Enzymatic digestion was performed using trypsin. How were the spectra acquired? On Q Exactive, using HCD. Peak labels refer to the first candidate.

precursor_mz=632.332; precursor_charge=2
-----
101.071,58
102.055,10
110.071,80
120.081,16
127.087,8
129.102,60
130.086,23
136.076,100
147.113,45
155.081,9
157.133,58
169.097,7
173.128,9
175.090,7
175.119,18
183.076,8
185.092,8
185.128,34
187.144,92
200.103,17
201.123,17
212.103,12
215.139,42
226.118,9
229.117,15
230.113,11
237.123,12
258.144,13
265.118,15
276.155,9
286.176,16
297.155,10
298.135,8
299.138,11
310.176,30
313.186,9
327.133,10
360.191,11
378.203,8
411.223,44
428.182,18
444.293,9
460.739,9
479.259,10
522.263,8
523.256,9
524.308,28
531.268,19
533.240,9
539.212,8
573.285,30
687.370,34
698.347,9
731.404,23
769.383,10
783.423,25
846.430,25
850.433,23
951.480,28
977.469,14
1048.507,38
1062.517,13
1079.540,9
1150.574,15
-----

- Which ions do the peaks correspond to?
  101.071 → imm Q
129.102 → y1-H2O
130.086 → y1-NH3
136.076 → imm Y
147.113 → y1
157.133 → a2
185.128 → b2
310.176 → y2
313.186 → b3
360.191 → YLT-H2O internal
378.203 → YLT internal
411.223 → y3
428.182 → TYY internal
524.308 → y4
531.268 → y8-H2O++
687.370 → y5
850.433 → y6
951.480 → y7
1062.517 → y8-NH3
1079.540 → y8
1150.574 → y9

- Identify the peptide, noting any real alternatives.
  IAQTYYLTYK (99%)